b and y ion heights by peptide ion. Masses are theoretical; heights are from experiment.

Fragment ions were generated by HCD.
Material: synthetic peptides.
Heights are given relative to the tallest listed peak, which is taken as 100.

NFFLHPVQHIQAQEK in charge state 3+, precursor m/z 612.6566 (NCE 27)
147.113	12	y_1
262.119	38	b_2
276.155	3	y_2
409.187	32	b_3
427.230	12	y_7^2
475.251	9	y_4
491.259	3	y_8^2
492.259	6	b_8^2
522.271	6	b_4
560.788	15	b_9^2
589.320	76	y_10^2
603.310	32	y_5
617.330	6	b_10^2
657.849	68	y_11^2
659.330	15	b_5
681.359	3	b_11^2
714.391	41	y_12^2
716.394	15	y_6
780.907	3	b_13^2
787.926	100	y_13^2
845.428	6	b_14^2
853.453	9	y_7
855.451	9	b_7
861.460	9	y_14^2
981.511	6	y_8
983.510	9	b_8
1177.632	24	y_10

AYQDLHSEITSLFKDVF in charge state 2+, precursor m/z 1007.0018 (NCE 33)
166.086	18	y_1
235.108	56	b_2
265.155	12	y_2
363.166	27	b_3
472.709	8	b_8^2
478.193	100	b_4
508.277	85	y_4
529.251	13	b_9^2
591.277	29	b_5
623.291	12	b_11^2
655.345	33	y_5
728.336	88	b_6
768.409	24	y_13^2
815.368	49	b_7
874.928	99	b_15^2
924.462	22	b_16^2
944.411	87	b_8
956.509	6	y_8
1057.495	86	b_9
1245.575	32	b_11
1285.667	13	y_11
1358.659	34	b_12
1422.726	14	y_12
1505.727	28	b_13

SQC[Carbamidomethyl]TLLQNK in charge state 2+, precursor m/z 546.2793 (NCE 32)
147.113	12	y_1
216.098	68	b_2
261.156	30	y_2
376.129	10	b_3
389.214	24	y_3
438.734	5	y_7^2
502.298	41	y_4
590.260	2	b_5
615.382	25	y_5
716.430	41	y_6
876.461	100	y_7

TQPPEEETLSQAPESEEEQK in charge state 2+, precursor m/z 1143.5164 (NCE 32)
147.113	1	y_1
230.114	9	b_2
275.171	4	y_2
404.214	2	y_3
533.257	4	y_4
662.299	2	y_5
749.331	6	y_6
975.427	24	y_8
980.437	2	y_17^2
1028.963	100	y_18^2
1046.464	10	y_9
1174.522	2	y_10
1261.554	10	y_11
1374.638	3	y_12
1475.686	4	y_13
1604.729	2	y_14
1733.771	1	y_15
1959.867	2	y_17

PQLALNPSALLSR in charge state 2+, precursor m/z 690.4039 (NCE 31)
175.119	7	y_1
226.119	96	b_2
262.151	4	y_2
339.203	47	b_3
375.235	3	y_3
410.240	41	b_4
488.319	2	y_4
523.324	15	b_5
559.356	2	y_5
637.367	13	b_6
641.878	2	y_12^2
646.388	5	y_6
743.441	100	y_7
857.484	56	y_8
970.568	42	y_9
1041.605	50	y_10
1154.689	59	y_11
1282.748	4	y_12

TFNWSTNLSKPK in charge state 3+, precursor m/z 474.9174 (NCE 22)
244.166	5	y_2
249.123	22	b_2
286.692	1	y_5^2
343.713	2	y_6^2
363.166	3	b_3
372.261	1	y_3
394.237	2	y_7^2
437.753	8	y_8^2
459.293	10	y_4
530.793	18	y_9^2
549.246	1	b_4
572.377	5	y_5
587.814	100	y_10^2
661.349	15	y_11^2
686.420	5	y_6
787.467	3	y_7
851.368	1	b_7
874.499	8	y_8

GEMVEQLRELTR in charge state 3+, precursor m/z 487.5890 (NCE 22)
187.071	19	b_2
318.112	6	b_3
394.243	2	y_6^2
417.180	2	b_4
458.272	4	y_7^2
522.793	36	y_8^2
572.328	51	y_9^2
637.848	100	y_10^2

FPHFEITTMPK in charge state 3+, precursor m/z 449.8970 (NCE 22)
147.113	33	y_1
238.631	7	y_4^2
244.166	51	y_2
245.128	5	b_2
289.154	19	y_5^2
329.653	26	b_5^2
345.696	6	y_6^2
375.206	21	y_3
382.187	9	b_3
386.195	9	b_6^2
436.719	15	b_7^2
476.254	56	y_4
529.256	5	b_4
552.281	8	y_9^2
577.301	100	y_5
600.808	88	y_10^2
658.298	47	b_5
690.385	18	y_6
771.382	23	b_6
819.428	8	y_7
966.496	8	y_8

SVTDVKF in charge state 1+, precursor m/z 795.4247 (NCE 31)
187.108	44	b_2
288.155	13	b_3
294.181	61	y_2
393.250	30	y_3
403.182	100	b_4
502.251	19	b_5
609.324	10	y_5

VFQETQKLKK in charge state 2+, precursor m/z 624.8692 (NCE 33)
147.113	38	y_1
247.144	35	b_2
275.208	29	y_2
375.203	19	b_3
388.292	12	y_3
501.801	33	y_8^2
504.245	7	b_4
516.387	18	y_4
551.816	3	b_9^2
575.335	100	y_9^2
605.293	4	b_5
644.445	13	y_5
733.352	5	b_6
745.493	46	y_6
861.446	4	b_7
874.536	79	y_7
974.531	20	b_8
1002.594	79	y_8
1102.625	4	b_9
1149.663	16	y_9